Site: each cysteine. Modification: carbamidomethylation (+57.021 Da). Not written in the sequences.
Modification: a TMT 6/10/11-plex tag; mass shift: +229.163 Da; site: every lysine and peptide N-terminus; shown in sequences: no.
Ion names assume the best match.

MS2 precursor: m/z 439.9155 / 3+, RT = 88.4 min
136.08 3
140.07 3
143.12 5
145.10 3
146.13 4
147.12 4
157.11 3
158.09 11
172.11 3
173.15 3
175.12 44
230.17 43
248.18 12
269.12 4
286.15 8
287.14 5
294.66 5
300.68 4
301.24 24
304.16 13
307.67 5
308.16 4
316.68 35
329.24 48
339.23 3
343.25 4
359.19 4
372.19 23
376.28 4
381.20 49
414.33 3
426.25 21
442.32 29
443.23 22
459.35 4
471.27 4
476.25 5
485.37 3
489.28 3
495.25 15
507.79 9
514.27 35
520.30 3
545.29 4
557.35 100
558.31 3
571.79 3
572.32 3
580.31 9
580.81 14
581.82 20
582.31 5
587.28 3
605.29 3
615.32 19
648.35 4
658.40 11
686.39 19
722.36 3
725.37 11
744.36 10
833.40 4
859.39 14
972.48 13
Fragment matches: {"157.11": "y1-H2O", "158.09": "y1-NH3", "175.12": "y1", "230.17": "intact tag", "286.15": "y2-H2O", "287.14": "y2-NH3", "301.24": "a1", "304.16": "y2", "307.67": "y5-H2O++", "308.16": "y5-NH3++", "316.68": "y5++", "329.24": "b1", "372.19": "y6-H2O++", "381.20": "y6++", "414.33": "a2", "442.32": "b2", "443.23": "y3-NH3", "495.25": "y8++", "507.79": "b7++", "514.27": "y4-NH3", "557.35": "b3", "572.32": "b8++", "615.32": "y5-NH3", "658.40": "a4", "686.39": "b4", "744.36": "y6-NH3", "859.39": "y7-NH3", "972.48": "y8-NH3"}
What it could be:
1. VLDETARER (very strong, 99%)
Molecular formula: C52[13C]4H97N16[15N]O19
Calculated mass: 1316.7251 Da
Intensity explained: 76%
Cleavages seen: 6 of 8
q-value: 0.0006
Protein match: Lamin-B2 (LMNB2, Q03252)
Position in protein: 106-114
Species: Homo sapiens

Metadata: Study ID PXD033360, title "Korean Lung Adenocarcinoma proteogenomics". The biological source of the sample is Homo sapiens. Sample details: material: lung tissue; clinical group: never-smoker lung adenocarcinoma without EGFR or ALK alteration; extract: tryptic peptides, high-pH reversed-phase fraction, global proteome; fraction: 24. The digestion used trypsin. The measurements used Q Exactive as the mass spectrometer and HCD for fragmentation.